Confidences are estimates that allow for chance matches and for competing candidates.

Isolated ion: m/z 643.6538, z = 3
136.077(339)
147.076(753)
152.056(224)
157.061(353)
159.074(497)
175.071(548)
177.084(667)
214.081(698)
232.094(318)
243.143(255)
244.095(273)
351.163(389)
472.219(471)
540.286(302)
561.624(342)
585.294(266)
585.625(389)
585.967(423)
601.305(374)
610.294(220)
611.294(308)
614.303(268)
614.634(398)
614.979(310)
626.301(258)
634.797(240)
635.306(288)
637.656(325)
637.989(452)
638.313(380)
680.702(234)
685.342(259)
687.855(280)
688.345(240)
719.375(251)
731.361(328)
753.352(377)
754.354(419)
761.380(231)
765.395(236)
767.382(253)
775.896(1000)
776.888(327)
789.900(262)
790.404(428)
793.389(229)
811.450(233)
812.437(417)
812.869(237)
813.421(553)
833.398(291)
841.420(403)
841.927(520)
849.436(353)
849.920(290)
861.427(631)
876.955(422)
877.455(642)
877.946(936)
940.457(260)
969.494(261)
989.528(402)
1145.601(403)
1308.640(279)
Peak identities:
136.077: Imm-Y
147.076: a2
157.061: b2-H2O
159.074: y2-H2O
175.071: b2
177.084: y2
214.081: b3-H2O
232.094: b3
243.143: internal-GGK
637.656: parent-H2O 3+
637.989: parent-NH3 3+
767.382: y15-NH3 2+
775.896: y15 2+
790.404: y7
849.436: y16 2+
861.427: y8
877.946: y17 2+
940.457: b10
1145.601: y11
1308.640: y12
Candidates, best first: {"SSGFGGKYGVQADRVDKSA": 0.99}
Modified residues: none | Chemical formula: C82H129N25O29 | Monoisotopic mass: 1927.9388 Da | Explained intensity: 40% | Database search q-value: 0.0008 | Species: Homo sapiens | Measured neutral mass: 1927.940 Da

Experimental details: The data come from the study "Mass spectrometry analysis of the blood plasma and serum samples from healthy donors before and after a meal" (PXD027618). This one is from Homo sapiens. Experimental condition: material: blood serum; clinical group: healthy; extract: endogenous peptides (below 10 kDa ultrafiltrate, C18 desalted). Measurement was carried out with no protease digestion. What were the spectra measured on? Q Exactive HF.